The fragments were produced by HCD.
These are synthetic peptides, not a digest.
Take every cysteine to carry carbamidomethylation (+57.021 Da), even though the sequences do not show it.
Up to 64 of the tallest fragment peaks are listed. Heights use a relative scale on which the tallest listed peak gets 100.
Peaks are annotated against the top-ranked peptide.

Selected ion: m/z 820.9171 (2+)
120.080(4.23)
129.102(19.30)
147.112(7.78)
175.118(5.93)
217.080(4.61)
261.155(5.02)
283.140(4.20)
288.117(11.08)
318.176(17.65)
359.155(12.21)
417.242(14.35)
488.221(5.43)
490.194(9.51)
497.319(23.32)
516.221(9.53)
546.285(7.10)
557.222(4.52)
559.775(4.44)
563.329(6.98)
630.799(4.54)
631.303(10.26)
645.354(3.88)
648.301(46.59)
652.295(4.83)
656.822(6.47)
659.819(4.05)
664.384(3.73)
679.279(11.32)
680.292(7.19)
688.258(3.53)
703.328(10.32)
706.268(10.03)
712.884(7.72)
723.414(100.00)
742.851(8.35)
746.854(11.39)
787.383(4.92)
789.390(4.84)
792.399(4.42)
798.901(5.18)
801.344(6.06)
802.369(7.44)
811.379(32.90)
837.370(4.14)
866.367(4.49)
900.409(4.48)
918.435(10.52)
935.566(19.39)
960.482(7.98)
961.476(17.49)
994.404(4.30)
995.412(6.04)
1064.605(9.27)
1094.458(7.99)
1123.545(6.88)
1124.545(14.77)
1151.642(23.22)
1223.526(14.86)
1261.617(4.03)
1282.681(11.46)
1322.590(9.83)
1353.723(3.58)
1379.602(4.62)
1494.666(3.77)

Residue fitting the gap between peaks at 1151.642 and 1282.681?
The spacing of 131.039 matches methionine (M), whose residue mass is 131.040.

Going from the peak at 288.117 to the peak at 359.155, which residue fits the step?
The gap equals 71.038 and corresponds to alanine (A), which has a residue mass of 71.037.

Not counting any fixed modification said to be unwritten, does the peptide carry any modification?
Nope.

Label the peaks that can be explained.
  129.102 y(1)-H2O
  147.112 y(1)
  217.080 b(2)
  288.117 b(3)
  359.155 b(4)
  490.194 b(5)
  497.319 y(4)
  688.258 b(7)-H2O
  706.268 b(7)
  712.884 y(13)++
  723.414 y(6)
  801.344 b(8)-H2O
  900.409 b(9)-H2O
  918.435 b(9)
  935.566 y(8)
  1064.605 y(9)
  1151.642 y(10)
  1282.681 y(11)
  1353.723 y(12)

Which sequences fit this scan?
TDAAMSELVPEPRPK (99%)

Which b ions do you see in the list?
b2, b3, b4, b5, b7 and b9.

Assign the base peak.
Assignment for m/z 723.414: y(6), i.e. the last 6 residues (PEPRPK), charge 1+.

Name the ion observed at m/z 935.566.
Peak m/z 935.566 -> y(8): the last 8 residues (LVPEPRPK), charge 1+.